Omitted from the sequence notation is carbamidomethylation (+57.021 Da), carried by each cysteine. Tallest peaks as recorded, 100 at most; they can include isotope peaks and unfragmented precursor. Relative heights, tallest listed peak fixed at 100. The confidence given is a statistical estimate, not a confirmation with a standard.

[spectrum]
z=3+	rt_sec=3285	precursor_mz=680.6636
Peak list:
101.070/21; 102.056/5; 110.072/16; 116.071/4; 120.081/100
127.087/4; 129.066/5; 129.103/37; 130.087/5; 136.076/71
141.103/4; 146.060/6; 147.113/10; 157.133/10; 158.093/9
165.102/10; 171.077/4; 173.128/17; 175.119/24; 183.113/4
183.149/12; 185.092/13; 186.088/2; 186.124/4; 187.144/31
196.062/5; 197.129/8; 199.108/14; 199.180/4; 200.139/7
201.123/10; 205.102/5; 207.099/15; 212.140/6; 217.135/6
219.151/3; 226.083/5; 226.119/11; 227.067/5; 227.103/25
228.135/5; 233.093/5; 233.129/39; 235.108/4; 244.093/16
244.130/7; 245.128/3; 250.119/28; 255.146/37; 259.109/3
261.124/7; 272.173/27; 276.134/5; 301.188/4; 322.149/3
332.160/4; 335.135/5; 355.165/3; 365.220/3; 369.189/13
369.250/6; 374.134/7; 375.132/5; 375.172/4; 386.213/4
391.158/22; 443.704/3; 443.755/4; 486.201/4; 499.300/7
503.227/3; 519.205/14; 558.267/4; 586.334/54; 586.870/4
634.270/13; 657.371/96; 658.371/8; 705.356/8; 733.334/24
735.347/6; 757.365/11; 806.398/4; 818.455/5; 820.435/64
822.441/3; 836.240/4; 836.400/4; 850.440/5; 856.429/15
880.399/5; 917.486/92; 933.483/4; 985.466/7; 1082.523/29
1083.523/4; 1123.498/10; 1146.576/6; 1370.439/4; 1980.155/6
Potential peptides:
- KDMQMVFQDPYASLNPR [very strong]
PTMs: none; Elemental formula: C89H138N24O27S2; Share of listed intensity explained: 63%; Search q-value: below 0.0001; Measured neutral mass: 2038.969 Da
Identified fragments:
- 101.070: imm(Q)
- 120.081: imm(F)
- 136.076: imm(Y)
- 158.093: y1-NH3
- 173.128: internal-SL-CO
- 175.119: y1
- 183.113: internal-SL-H2O
- 200.139: internal-LN-CO
- 201.123: internal-SL
- 226.119: b2-H2O
- 227.103: b2-NH3
- 228.135: internal-LN
- 233.129: internal-PY-CO
- 235.108: internal-YA
- 244.093: internal-QD
- 244.130: b2
- 255.146: y2-NH3
- 261.124: internal-PY
- 272.173: y2
- 276.134: internal-FQ
- 332.160: internal-PYA
- 369.189: y3-NH3
- 375.132: internal-DMQ
- 375.172: b3
- 386.213: y3
- 486.201: b4-NH3
- 499.300: y4
- 503.227: b4
- 586.334: y5
- 634.270: b5
- 657.371: y6
- 658.371: y6 13C
- 733.334: b6
- 820.435: y7
- 880.399: b7
- 917.486: y8
- 1123.498: b9

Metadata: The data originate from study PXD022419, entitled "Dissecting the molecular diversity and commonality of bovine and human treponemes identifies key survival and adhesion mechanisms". Experimental condition: material: cell pellet. The proteins underwent trypsin digestion. Data acquired on Q Exactive.